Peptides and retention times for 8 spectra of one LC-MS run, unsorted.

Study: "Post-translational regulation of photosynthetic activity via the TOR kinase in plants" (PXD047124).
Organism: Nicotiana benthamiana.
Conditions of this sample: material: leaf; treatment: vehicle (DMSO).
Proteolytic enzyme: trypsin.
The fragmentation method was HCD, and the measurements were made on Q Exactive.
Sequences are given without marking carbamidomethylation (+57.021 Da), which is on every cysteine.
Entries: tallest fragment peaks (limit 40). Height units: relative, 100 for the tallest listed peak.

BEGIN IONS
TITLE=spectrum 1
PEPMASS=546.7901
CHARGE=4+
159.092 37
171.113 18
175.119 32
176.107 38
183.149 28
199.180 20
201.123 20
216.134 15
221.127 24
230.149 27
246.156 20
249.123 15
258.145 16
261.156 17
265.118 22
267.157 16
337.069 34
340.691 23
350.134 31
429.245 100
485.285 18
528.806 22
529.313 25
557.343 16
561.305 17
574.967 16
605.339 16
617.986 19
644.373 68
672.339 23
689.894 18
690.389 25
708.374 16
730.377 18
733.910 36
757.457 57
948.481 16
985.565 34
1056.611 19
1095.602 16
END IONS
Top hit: FTKSPFQEYADILSKPANK
Conf.: secure
Peak labels: 429.25 = y4, 644.37 = y6, 757.46 = y7, 985.57 = y9, 350.13 = internal YAD, 230.15 = internal TK, 529.31 = y10++ iso1, 221.13 = a2, 528.81 = y10++, 201.12 = internal LS, 1056.61 = y10, 730.38 = y13-NH3++, 561.31 = b5, 261.16 = y2, 708.37 = b6, 557.34 = y5, 249.12 = b2, 216.13 = internal KS
Elution time: 32.6 minutes

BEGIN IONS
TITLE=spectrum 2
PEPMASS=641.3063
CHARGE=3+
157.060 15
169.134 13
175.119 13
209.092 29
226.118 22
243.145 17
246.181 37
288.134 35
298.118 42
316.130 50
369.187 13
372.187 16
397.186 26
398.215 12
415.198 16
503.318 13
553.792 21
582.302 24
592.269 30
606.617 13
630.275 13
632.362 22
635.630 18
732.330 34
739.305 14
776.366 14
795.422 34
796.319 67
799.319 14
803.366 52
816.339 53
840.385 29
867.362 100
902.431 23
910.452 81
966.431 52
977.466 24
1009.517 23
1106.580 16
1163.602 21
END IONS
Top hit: NKEEEEGPVDYEKEVK
Conf.: secure
Peak labels: 910.45 = y7, 816.34 = b7, 246.18 = y2, 795.42 = y6, 840.39 = y14++, 582.30 = y10++, 1009.52 = y8, 226.12 = b2-NH3, 632.36 = y5, 553.79 = y9++, 1163.60 = y10, 635.63 = precursor-NH3+++, 243.15 = b2, 1106.58 = y9, 372.19 = b3, 799.32 = b7-NH3, 503.32 = y4, 630.28 = b5, 398.22 = y6++
Elution time: 14.2 minutes

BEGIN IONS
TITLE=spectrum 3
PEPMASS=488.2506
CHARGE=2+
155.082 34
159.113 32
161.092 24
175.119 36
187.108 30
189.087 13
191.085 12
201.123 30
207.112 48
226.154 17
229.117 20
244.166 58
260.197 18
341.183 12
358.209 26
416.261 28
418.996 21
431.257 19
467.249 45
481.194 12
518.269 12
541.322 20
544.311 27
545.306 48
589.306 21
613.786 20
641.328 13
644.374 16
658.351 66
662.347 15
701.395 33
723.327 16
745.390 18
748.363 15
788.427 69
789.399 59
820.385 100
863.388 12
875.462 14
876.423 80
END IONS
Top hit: VSMNSVNPK
Conf.: secure
Peak labels: 876.42 = y8, 658.35 = y6, 789.40 = y7, 244.17 = y2, 159.11 = a2, 187.11 = b2, 544.31 = y5, 358.21 = y3, 226.15 = y2-H2O, 641.33 = y6-NH3, 341.18 = y3-NH3
Elution time: 12.2 minutes

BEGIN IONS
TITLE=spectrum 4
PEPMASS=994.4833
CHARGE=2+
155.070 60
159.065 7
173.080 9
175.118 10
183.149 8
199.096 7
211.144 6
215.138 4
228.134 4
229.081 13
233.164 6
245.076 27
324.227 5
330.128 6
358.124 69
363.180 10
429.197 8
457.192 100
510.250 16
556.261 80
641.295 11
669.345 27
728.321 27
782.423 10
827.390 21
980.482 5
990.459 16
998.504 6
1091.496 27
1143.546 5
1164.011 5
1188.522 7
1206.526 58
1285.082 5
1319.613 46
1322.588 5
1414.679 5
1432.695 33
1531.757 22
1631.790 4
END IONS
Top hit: [Acetyl]-ADEVVLLDTYVSMFGMR
Conf.: secure
Peak labels: 457.19 = b4, 556.26 = b5, 358.12 = b3, 1206.53 = y10, 1319.61 = y11, 1432.70 = y12, 1091.50 = y9, 245.08 = internal DE, 728.32 = y6, 669.35 = b6, 1531.76 = y13, 827.39 = y7, 990.46 = y8, 510.25 = y4, 229.08 = b2, 641.30 = y5, 782.42 = b7, 175.12 = y1, 363.18 = y3, 429.20 = a4, 1188.52 = y10-H2O, 998.50 = b9, 330.13 = a3, 1143.55 = b10-H2O, 1414.68 = y12-H2O, 980.48 = b9-H2O
Elution time: 64.7 minutes

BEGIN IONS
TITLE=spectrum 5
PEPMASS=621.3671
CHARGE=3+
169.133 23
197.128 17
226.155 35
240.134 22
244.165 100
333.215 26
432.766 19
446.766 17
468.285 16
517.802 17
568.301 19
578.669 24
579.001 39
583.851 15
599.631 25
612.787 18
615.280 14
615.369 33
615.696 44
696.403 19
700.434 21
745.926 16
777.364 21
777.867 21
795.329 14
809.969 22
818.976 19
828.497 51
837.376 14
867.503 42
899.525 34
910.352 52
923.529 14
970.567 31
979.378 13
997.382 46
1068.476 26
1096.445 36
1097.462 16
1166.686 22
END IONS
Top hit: KPAAEKAPVAAGAAEKKPK
Conf.: secure
Peak labels: 244.17 = y2, 828.50 = y8, 615.70 = precursor-NH3+++, 867.50 = y18++, 579.00 = y18+++ iso1, 226.16 = b2, 899.53 = y9, 615.37 = precursor-H2O+++, 970.57 = y10, 578.67 = y18+++, 169.13 = internal PV-CO, 1166.69 = y12, 809.97 = b17++, 240.13 = b5-H2O++, 700.43 = y6, 818.98 = y17++, 696.40 = b7, 517.80 = b11++, 197.13 = internal PV, 446.77 = b9++, 745.93 = b16++, 583.85 = y12++
Elution time: 10.4 minutes

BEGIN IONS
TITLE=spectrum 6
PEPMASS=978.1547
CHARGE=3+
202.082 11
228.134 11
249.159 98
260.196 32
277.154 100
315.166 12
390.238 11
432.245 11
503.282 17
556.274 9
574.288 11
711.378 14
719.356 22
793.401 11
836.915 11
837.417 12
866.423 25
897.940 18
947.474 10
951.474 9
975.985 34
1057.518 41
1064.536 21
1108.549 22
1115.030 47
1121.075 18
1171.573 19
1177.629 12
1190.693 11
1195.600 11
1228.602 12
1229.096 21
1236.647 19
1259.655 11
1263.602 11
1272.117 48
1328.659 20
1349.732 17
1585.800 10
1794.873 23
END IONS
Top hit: LYISNLDYGVSNEDIKELFSEAGDLK
Conf.: secure
Peak labels: 277.15 = b2, 249.16 = a2, 1272.12 = y23++, 1115.03 = y20++, 1057.52 = y19++, 975.99 = y18++, 260.20 = y2, 866.42 = y8, 1794.87 = y16, 719.36 = y7, 1108.55 = y10, 1229.10 = y22++ iso1, 1328.66 = y24++, 1171.57 = y21++, 1236.65 = y11, 897.94 = y16++, 503.28 = y5, 1349.73 = y12, 315.17 = internal ISN, 1228.60 = y22++, 202.08 = internal SN, 432.25 = y4, 228.13 = internal NL, 574.29 = b5-NH3, 1263.60 = y23-NH3++, 390.24 = b3, 947.47 = y17++
Elution time: 49.3 minutes

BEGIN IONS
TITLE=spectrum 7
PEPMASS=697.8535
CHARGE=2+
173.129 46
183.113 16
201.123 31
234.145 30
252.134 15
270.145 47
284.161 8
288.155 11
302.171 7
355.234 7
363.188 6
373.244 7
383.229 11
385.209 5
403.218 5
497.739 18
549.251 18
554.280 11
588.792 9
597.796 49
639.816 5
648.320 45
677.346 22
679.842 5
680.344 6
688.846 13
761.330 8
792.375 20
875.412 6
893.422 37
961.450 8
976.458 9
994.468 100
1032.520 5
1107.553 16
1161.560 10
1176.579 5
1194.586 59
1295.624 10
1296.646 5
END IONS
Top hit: VTSITTDKGEESK
Conf.: secure
Peak labels: 994.47 = y9, 1194.59 = y11, 597.80 = y11++, 270.15 = b3-H2O, 173.13 = a2, 648.32 = y12++, 893.42 = y8, 201.12 = b2, 234.15 = y2, 677.35 = y6, 792.38 = y7, 497.74 = y9++, 549.25 = y5, 1107.55 = y10, 183.11 = b2-H2O, 688.85 = precursor-H2O++, 554.28 = y10++, 383.23 = b4-H2O, 288.16 = b3, 1295.62 = y12, 1161.56 = b11, 976.46 = y9-H2O, 588.79 = y11-H2O++, 284.16 = internal TSI-H2O, 302.17 = internal TSI, 875.41 = y8-H2O, 363.19 = y3, 1176.58 = y11-H2O, 1032.52 = b10, 403.22 = internal TSIT
Elution time: 9.6 minutes

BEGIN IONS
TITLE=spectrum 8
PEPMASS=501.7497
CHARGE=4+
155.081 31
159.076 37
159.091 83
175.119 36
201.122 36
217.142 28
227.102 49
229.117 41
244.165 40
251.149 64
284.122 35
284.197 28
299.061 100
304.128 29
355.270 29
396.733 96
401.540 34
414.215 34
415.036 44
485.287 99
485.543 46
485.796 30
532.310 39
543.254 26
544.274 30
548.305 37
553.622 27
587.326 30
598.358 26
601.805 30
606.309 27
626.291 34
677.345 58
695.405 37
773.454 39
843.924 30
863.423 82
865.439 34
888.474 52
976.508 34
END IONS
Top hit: IHYETTGPEIWEDTKGK
Conf.: secure
Peak labels: 159.09 = imm. W, 863.42 = y7, 251.15 = b2, 677.35 = y6, 548.31 = y5, 284.12 = internal GPE, 401.54 = y10+++, 414.22 = b3, 626.29 = b5-H2O, 976.51 = y8, 544.27 = y9-H2O++, 601.81 = y10++, 217.14 = y4++, 543.25 = b4
Elution time: 22.3 minutes